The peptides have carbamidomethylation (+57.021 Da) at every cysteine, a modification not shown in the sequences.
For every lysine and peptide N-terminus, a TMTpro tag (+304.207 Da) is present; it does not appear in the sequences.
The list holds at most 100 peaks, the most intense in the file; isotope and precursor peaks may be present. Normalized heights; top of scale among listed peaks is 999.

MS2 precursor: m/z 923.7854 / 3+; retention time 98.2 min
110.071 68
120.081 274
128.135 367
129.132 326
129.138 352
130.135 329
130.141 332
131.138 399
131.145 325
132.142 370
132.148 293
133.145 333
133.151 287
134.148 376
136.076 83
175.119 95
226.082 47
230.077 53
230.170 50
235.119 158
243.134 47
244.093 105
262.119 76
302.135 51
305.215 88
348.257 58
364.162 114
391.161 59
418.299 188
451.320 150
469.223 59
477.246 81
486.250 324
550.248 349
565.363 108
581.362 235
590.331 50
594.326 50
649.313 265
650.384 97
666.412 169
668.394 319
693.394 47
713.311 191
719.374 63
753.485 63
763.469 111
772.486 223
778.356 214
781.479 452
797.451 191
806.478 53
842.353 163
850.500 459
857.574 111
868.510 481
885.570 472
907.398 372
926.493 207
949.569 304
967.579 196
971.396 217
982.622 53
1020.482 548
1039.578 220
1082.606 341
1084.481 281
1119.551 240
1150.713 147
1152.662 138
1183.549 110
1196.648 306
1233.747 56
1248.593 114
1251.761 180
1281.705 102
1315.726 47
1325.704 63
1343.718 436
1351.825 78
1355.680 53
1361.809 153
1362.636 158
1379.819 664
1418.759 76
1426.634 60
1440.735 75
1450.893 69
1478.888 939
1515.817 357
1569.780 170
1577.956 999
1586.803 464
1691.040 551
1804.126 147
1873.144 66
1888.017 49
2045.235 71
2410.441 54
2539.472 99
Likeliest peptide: LYSLSVDNFNEVLEEYPM(+15.99)MR
Confidence in the match: about even
Alternatives: LYSLSVDNFNEVLEEYPMM(+15.99)R, about even
Peak labels for the leading candidate: 1020.482 = y8-CH4SO, 868.510 = b5, 1586.803 = b11, 850.500 = b5-H2O, 781.479 = b4, 1343.718 = b9, 131.138 = reporter, 134.148 = reporter, 907.398 = y7-CH4SO, 132.142 = reporter, 128.135 = reporter, 129.138 = reporter, 550.248 = y4, 1082.606 = b7, 133.145 = reporter, 130.141 = reporter, 130.135 = reporter, 129.132 = reporter, 131.145 = reporter, 486.250 = y4-CH4SO, 668.394 = b3, 1196.648 = b8, 949.569 = b6-H2O, 132.148 = reporter, 133.151 = reporter, 1084.481 = y8, 120.081 = immonium F, 649.313 = y5-CH4SO, 1119.551 = y9-CH4SO, 581.362 = b2, 971.396 = y7, 778.356 = y12-H2O 2+, 967.579 = b6, 713.311 = y5, 418.299 = b1, 1569.780 = b11-NH3, 842.353 = y6, 1362.636 = y11-CH4SO, 1248.593 = y10-CH4SO, 763.469 = b4-H2O, 1183.549 = y9, 650.384 = b3-H2O, 175.119 = y1, 305.215 = cleaved tag, 136.076 = immonium Y, 1440.735 = b10-NH3, 1325.704 = b9-H2O, 753.485 = a4, 1426.634 = y11, 391.161 = int. FNE, 302.135 = int. SVD, 1315.726 = a9

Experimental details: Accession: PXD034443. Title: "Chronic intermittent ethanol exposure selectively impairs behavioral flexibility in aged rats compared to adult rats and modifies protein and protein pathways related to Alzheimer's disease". The biological source of the sample is Rattus norvegicus. Experimental condition: material: hippocampus; time: aged (70 weeks old at start); tmt mix: ethanol gavage and water gavage rats; fraction: 1. Protein digestion was performed with trypsin. Acquired on Q Exactive HF.